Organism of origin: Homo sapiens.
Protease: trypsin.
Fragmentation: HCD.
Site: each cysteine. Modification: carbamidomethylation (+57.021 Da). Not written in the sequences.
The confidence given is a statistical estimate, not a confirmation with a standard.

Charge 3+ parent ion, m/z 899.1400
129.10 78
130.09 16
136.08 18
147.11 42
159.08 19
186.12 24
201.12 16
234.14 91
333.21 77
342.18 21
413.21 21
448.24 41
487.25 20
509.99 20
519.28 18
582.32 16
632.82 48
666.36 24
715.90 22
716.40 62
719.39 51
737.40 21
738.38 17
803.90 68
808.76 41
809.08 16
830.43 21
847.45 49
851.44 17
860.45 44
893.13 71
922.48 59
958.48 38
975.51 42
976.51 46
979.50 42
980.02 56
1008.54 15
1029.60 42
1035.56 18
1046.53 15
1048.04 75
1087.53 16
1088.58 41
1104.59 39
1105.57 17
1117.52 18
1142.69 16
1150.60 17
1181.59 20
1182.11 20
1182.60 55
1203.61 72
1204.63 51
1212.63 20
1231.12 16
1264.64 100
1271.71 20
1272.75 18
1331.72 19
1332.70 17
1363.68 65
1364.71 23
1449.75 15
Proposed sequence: TGLSQLHNALNDVKDIQQSLADVSK with an M+1 precursor
Reliability: 90%
Alternatives: none
Mods: none
Elemental formula: C114H192N34O41
Monoisotopic mass: 2693.3984 Da
Share of listed intensity explained: 75%
Backbone bonds with an ion: 19 of 24
Source protein: Exocyst complex component 3 (EXOC3, O60645)
Residues: 60-84
Organism: Homo sapiens
Observed mass: 2694.398 Da (M+1 peak)
Fragment matches: 1264.64 b12, 234.14 y2, 129.10 y1-H2O, 333.21 y3, 1048.04 y19^2+, 1203.61 y11, 893.13 prec-NH3^3+, 803.90 b15^2+, 1363.68 b13, 716.40 y13^2+ isotope, 922.48 b9, 980.02 b18-NH3^2+, 719.39 y7, 847.45 y8, 632.82 b12^2+, 976.51 y9 isotope, 860.45 b16^2+, 147.11 y1, 979.50 y18^2+, 975.51 y9, 448.24 y4, 1088.58 y10, 1104.59 y20^2+, 958.48 y9-NH3, 666.36 y12^2+, 715.90 y13^2+, 413.21 int. NALN, 830.43 y15^2+, 737.40 b7, 487.25 b5, 1181.59 b22^2+, 159.08 b2, 1331.72 y12, 519.28 y5, 1035.56 b10, 851.44 b8, 582.32 b6-H2O, 1231.12 b23^2+, 130.09 y1-NH3, 201.12 int. LS